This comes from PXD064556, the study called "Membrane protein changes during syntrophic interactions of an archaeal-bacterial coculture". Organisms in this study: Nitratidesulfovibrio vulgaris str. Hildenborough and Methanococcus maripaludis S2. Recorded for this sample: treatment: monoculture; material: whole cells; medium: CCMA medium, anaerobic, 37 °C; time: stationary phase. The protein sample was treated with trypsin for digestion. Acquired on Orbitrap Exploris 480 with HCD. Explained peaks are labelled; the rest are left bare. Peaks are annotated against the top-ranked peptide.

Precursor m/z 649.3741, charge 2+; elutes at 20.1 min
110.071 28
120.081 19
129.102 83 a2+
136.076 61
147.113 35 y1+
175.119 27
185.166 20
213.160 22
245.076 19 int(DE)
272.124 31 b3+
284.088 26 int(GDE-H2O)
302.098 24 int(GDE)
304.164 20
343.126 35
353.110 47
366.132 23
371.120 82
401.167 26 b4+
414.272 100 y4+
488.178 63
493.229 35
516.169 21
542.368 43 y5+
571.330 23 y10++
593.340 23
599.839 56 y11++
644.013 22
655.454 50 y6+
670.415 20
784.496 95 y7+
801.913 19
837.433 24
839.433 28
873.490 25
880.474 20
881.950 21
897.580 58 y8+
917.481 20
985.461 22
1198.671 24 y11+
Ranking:
#1 VGDELEIKPGIK | 99%
Mods: none
Mass error: +3.6 ppm
Matched intensity: 48%
Bonds covered: 9 of 11
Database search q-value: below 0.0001
Source protein: Translation initiation factor 2 subunit gamma (eif2g, Q6LXY6)
Location: 246-257
Species: Methanococcus maripaludis
Neutral mass: 1296.734 Da
Order not fixed by the main ion series: P9-I11